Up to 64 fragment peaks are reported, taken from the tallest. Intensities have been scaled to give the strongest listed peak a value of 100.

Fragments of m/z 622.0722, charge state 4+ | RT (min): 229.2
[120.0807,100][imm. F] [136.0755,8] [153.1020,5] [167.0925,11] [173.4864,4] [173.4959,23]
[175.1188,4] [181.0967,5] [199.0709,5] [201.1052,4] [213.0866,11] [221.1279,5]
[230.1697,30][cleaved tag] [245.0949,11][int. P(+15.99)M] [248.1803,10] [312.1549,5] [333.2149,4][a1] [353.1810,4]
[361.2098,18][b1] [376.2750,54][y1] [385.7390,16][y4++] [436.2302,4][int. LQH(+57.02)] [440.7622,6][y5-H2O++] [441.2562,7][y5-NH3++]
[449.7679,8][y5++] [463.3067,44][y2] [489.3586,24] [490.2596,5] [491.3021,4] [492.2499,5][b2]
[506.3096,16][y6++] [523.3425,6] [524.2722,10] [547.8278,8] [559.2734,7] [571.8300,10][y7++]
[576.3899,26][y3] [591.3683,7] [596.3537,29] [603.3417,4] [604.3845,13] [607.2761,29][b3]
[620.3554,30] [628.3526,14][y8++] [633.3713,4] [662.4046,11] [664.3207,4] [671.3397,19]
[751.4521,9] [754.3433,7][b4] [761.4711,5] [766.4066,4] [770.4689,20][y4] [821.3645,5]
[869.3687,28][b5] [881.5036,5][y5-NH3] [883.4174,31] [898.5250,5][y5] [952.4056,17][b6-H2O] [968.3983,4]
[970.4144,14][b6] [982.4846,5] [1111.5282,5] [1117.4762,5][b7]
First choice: (+229.16)-MMDFDTFLP(+15.99)MLQH(+57.02)ISK(+229.16) - tentative; or (+229.16)-MMDFDTFLPM(+15.99)LQH(+57.02)ISK(+229.16) - tentative

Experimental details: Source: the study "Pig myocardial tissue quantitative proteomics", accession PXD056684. Sample organism: Sus scrofa domesticus. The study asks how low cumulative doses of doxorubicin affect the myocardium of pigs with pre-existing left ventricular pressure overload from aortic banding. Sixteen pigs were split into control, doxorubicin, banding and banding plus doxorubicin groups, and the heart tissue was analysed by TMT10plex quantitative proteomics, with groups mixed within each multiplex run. The sample: strain: Large White; material: myocardial tissue. Proteolysis was carried out with trypsin. MS2 spectra: HCD, acquired on Orbitrap Fusion.